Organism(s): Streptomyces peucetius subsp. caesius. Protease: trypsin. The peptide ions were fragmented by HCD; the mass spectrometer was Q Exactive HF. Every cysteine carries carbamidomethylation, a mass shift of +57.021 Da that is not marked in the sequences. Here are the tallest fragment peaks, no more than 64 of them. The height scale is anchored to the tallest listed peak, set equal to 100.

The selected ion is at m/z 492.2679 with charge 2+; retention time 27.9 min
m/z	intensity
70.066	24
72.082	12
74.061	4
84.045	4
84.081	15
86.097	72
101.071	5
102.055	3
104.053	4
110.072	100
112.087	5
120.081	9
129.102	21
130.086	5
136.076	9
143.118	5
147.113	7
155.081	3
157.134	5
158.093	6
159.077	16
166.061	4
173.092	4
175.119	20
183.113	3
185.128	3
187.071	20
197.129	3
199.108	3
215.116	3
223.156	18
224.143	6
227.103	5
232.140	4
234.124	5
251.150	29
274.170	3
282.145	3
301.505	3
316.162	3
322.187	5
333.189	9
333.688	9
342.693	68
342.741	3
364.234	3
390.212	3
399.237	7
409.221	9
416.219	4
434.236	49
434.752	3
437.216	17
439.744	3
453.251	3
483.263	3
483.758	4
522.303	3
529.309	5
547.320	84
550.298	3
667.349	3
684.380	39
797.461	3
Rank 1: DALHLTTGR
Probability: 0.99
PTMs: none | Calculated mass: 982.5196 Da | Precursor mass error: +1.7 ppm | Explained intensity: 78% | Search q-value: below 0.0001 | Protein: Bifunctional uridylyltransferase/uridylyl-removing enzyme (glnD, A0ABY6ID73) | Organism: Streptomyces peucetius | Precursor neutral mass: 982.521 Da | Residues the ladder does not order: none
Ion assignments:
immonium H	110.072
y5	547.320
immonium L/I	86.097
y6++	342.693
y4	434.236
y6	684.380
int. LH	251.150
b2	187.071
y1	175.119
int. LH-CO	223.156
b4	437.216
a2	159.077
y6-H2O++	333.688
a4	409.221
y3	333.189
y7++	399.237
y1-NH3	158.093
int. AL-CO	157.134
int. ALH	322.187
y5-H2O	529.309
immonium R-NH3	112.087
immonium T	74.061
parent-NH3++	483.758
y2	232.140
y7	797.461
a5	522.303
y8++	434.752
y2-NH3	215.116
int. LHL	364.234
y3-NH3	316.162
b5	550.298
y6-NH3	667.349
parent-H2O++	483.263
int. AL	185.128
b3-H2O	282.145